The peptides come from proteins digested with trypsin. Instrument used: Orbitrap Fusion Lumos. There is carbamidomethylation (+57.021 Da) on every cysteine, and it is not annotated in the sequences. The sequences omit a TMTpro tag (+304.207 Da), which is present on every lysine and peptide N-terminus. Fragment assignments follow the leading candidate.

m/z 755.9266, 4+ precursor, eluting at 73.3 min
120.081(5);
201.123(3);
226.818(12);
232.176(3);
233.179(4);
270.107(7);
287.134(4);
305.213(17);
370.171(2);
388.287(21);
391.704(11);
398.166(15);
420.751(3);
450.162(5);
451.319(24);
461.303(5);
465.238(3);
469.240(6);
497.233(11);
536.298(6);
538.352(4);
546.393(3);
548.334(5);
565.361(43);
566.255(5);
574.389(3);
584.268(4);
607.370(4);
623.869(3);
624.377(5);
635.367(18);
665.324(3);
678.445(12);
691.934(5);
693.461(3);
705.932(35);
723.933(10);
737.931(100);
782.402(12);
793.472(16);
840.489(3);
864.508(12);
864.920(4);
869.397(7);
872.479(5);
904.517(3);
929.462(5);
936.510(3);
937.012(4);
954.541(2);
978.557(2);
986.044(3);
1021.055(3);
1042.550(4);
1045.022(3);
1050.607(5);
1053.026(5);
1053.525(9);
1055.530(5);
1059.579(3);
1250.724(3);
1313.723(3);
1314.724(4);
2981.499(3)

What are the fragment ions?
y1: 451.319
y2: 565.361
y3: 678.445
y4: 793.472
y5: 864.508
y7: 1050.607
b3: 536.298
b4: 635.367
b5: 782.402
b6: 929.462
b7: 1042.550
b8^2: 737.931
b11^2: 872.479
b12^2: 936.510
b13^2: 986.044
y2-NH3: 548.334
b7-CH4SO: 978.557
b14-NH3^2: 1021.055
a4: 607.370
int. PGD: 270.107
int. PGDQ: 398.166
int. PGDQV: 497.233
int. LK: 546.393
int. PGDQVS: 584.268
int. FLK: 693.461
int. M(+15.99)FLK: 840.489
imm. F: 120.081
whole tag: 305.213
b12^2+i: 937.012

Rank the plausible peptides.
GSSVM(+15.99)FLKPGDQVSVADLNK
Confidence: 0.99

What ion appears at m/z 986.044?
Ion: b13^2. m/z: 986.044. Corresponds to the first 13 residues (GSSVMFLKPGDQV), charge 2+.

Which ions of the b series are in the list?
b3, b4, b5, b6, b7, b8, b11, b12 and b13.